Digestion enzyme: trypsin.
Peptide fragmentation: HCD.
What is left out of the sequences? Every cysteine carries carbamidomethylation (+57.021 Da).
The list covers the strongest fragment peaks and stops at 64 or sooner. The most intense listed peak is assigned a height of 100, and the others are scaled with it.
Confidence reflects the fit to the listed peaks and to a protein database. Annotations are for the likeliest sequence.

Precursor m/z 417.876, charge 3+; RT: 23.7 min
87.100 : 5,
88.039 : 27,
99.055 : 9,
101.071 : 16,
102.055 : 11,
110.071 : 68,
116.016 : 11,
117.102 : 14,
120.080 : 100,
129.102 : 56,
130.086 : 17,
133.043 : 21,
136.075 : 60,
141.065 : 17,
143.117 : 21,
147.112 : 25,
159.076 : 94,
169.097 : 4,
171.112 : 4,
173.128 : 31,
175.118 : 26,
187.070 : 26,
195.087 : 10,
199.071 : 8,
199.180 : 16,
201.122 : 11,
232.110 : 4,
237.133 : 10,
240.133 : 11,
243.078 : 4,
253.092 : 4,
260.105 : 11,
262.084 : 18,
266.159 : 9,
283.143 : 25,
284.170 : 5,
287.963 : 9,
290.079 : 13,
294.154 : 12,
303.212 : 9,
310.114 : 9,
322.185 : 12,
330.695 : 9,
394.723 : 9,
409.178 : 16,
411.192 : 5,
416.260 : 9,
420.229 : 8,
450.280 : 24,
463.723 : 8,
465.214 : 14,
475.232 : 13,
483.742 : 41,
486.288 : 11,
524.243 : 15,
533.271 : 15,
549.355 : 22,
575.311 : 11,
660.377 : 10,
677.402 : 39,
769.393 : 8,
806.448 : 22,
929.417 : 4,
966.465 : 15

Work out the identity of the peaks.
88.04 -> a1; 101.07 -> immonium Q; 102.06 -> immonium E; 120.08 -> immonium F; 129.10 -> y1-H2O; 130.09 -> y1-NH3; 133.04 -> immonium C(cam); 143.12 -> int(AV-CO); 147.11 -> y1; 159.08 -> a2; 171.11 -> int(AV); 187.07 -> b2; 232.11 -> int(VC-CO); 260.11 -> int(VC); 262.08 -> int(CE-CO); 290.08 -> int(CE); 303.21 -> y2; 330.70 -> y5-NH3^2+; 394.72 -> y6-H2O^2+; 450.28 -> y3; 475.23 -> y7-NH3^2+; 483.74 -> y7^2+; 533.27 -> y8^2+; 660.38 -> y5-NH3; 677.40 -> y5; 806.45 -> y6

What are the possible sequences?
DAVCEQVFRK (99%)

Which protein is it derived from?
Retinol-binding protein 5 (RBP5, P82980), residues 124 to 133.

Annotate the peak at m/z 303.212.
It is y2 at m/z 303.212: the last 2 residues (RK), charge 1+.

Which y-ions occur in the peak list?
y1, y2, y3, y5, y6, y7 and y8.